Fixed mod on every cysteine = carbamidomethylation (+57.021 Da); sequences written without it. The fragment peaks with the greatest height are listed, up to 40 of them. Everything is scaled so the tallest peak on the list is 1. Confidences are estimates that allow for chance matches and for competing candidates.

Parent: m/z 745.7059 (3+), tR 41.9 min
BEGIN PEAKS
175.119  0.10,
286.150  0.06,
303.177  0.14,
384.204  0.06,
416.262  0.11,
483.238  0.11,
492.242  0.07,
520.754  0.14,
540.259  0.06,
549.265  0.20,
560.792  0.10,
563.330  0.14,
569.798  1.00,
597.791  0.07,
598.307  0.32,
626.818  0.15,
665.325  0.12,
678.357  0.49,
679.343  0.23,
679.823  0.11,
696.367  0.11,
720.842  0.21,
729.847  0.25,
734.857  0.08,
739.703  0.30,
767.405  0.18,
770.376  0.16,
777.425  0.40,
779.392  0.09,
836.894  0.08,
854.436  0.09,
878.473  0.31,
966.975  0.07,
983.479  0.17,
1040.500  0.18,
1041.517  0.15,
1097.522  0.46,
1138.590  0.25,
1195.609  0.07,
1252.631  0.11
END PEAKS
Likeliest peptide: ERPELAASEGGPYTVDFLQR
Probability: 0.99
PTMs: none
Explained intensity: 94%
Fragment ions: 175.119 is y1 | 286.150 is b2 | 303.177 is y2 | 384.204 is b7++ | 416.262 is y3 | 483.238 is b9-H2O++ | 492.242 is b9++ | 520.754 is b10++ | 540.259 is b11-H2O++ | 549.265 is b11++ | 560.792 is y9-H2O++ | 563.330 is y4 | 569.798 is y9++ | 597.791 is b12++ | 598.307 is y10++ | 626.818 is y11++ | 678.357 is y5 | 679.343 is b6-NH3 | 696.367 is b6 | 720.842 is b14-H2O++ | 729.847 is b14++ | 734.857 is y13++ | 739.703 is prec-H2O+++ | 767.405 is b7 | 770.376 is y14++ | 777.425 is y6 | 836.894 is b16++ | 854.436 is b8 | 878.473 is y7 | 966.975 is b18++ | 983.479 is b9 | 1040.500 is b10 | 1097.522 is b11 | 1138.590 is y9 | 1195.609 is y10 | 1252.631 is y11

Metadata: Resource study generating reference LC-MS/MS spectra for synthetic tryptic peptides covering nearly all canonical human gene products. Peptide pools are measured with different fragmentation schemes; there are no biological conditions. The sample: run type: standard. Precursor fragmentation: HCD. Sample: chemically synthesised peptides.